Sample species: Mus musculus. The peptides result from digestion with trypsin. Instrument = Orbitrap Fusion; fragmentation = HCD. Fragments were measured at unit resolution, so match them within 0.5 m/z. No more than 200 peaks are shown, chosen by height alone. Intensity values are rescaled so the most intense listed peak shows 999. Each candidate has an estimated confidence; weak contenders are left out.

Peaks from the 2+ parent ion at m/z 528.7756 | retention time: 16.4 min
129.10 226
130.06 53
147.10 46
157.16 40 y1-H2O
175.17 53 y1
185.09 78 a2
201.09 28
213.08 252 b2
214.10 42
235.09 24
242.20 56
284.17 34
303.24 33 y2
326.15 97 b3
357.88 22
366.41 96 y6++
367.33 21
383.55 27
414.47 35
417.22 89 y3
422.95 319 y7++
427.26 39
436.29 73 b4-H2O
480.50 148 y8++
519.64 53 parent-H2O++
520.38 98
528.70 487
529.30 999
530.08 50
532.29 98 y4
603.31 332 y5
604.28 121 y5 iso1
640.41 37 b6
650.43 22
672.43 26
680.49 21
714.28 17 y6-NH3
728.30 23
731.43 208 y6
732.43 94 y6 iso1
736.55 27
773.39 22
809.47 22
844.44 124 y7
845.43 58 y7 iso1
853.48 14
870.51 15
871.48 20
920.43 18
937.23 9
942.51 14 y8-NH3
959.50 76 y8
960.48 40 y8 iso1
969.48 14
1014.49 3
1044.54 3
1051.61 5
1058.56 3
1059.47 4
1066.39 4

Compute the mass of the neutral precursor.
1055.537 Da; that is (m/z − 1.00728) times 2.

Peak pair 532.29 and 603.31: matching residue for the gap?
The gap comes to 71.02. The residue that fits is alanine (A), residue mass 71.04.

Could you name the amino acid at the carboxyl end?
R, arginine.

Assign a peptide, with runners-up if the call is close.
PDLKADNQR [very strong, 99%]

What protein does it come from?
Protein phosphatase 1 regulatory subunit 12A (Ppp1r12a, Q9DBR7), residues 1004 to 1012.

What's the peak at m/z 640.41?
m/z 640.41 is due to b6, that is, the first 6 residues (PDLKAD), charge 1+.